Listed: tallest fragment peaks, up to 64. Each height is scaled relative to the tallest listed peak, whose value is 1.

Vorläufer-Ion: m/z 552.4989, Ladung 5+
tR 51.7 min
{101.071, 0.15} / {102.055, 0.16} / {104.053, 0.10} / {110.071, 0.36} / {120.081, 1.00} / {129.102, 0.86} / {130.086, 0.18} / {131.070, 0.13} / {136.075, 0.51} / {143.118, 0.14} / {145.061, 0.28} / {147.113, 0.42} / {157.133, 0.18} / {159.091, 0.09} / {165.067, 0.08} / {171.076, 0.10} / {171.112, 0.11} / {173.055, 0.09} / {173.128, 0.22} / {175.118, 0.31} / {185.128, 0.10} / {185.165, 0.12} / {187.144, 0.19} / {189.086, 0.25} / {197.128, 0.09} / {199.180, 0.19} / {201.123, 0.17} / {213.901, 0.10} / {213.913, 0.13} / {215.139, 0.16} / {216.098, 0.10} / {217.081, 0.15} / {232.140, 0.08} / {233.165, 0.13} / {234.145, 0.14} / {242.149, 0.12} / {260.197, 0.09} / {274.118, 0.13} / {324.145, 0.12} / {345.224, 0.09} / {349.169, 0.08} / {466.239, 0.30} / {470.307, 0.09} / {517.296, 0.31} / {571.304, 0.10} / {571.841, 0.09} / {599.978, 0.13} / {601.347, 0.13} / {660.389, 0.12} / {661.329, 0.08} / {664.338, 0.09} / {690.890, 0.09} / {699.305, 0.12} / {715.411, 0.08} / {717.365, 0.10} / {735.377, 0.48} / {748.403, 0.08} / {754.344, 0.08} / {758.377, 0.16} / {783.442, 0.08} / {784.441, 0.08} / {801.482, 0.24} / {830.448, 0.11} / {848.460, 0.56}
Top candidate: AVAHSPTALISGGTDTHLVIRPLM(ox)ER (strong, 90%)
Mods: oxidation on M24 | Formula: C119H200N36O37S | Monoisotopic mass: 2757.4596 Da | Mass error: -0.5 ppm | Share of listed intensity explained: 30% | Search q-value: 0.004 | Source protein: U3 small nucleolar RNA-associated protein 4 homolog (Utp4, Q8R2N2) | Protein positions: 292-317 | Organism: Mus musculus | Measured neutral mass: 2757.458 Da
Matched peaks:
* 848.460 = b9
* 735.377 = b8
* 110.071 = Imm-H
* 175.118 = y1
* 466.239 = b5
* 102.055 = Imm-E
* 143.118 = a2
* 599.978 = y16 3+
* 242.149 = b3
* 830.448 = b9-H2O
* 171.112 = b2
* 104.053 = Imm-M
* 216.098 = internal GGT
* 717.365 = b8-H2O
* 690.890 = y11 2+
* 664.338 = b7
* 571.841 = y9 2+
* 661.329 = y5
* 748.403 = y12 2+

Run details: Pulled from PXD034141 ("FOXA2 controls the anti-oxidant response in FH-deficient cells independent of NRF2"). The sample is from Mus musculus. Protein digestion was performed with trypsin. Fragmentation: HCD; instrument: Q Exactive HF.